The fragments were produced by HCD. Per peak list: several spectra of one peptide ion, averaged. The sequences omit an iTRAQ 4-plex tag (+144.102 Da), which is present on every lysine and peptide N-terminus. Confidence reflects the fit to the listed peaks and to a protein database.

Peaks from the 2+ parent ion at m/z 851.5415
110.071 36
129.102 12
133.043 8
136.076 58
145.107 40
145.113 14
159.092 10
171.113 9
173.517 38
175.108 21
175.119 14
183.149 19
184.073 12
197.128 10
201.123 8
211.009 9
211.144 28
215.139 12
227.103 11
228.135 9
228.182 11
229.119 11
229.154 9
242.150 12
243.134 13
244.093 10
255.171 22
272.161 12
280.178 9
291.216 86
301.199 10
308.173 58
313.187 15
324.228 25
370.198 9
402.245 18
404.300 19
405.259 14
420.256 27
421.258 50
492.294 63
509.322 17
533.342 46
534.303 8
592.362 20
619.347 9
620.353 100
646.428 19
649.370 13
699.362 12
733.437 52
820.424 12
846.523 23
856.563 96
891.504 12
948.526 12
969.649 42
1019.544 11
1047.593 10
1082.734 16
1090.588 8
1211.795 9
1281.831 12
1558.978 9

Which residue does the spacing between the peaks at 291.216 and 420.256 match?
The residue matching the gap of 129.040 is glutamate (E), residue mass 129.043.

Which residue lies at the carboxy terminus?
K (lysine).

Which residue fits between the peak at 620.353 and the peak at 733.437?
Between the peaks lies a gap of 113.084, matching leucine or isoleucine (L/I), for which the residue mass is 113.084.

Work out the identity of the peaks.
* 291.216 = y(1)
* 420.256 = y(2)
* 533.342 = y(3)
* 646.428 = y(4)
* 856.563 = y(6)
* 969.649 = y(7)
* 1082.734 = y(8)
* 1281.831 = y(10)
* 308.173 = b(1)
* 421.258 = b(2)
* 492.294 = b(3)
* 620.353 = b(4)
* 733.437 = b(5)
* 846.523 = b(6)
* 402.245 = y(2)-H2O
* 280.178 = a(1)
* 592.362 = a(4)
* 183.149 = int LP-CO
* 211.144 = int LP
* 215.139 = int LE-CO
* 242.150 = int QI
* 243.134 = int LE
* 313.187 = int IAQ
* 324.228 = int ILP
* 136.076 = imm(Y)
* 145.107 = cleaved tag

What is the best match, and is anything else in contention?
YIAQILPLILEK 0.99

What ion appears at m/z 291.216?
The m/z 291.216 peak is y(1), meaning the last residue (K), charge 1+.

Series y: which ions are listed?
y1, y2, y3, y4, y6, y7, y8 and y10.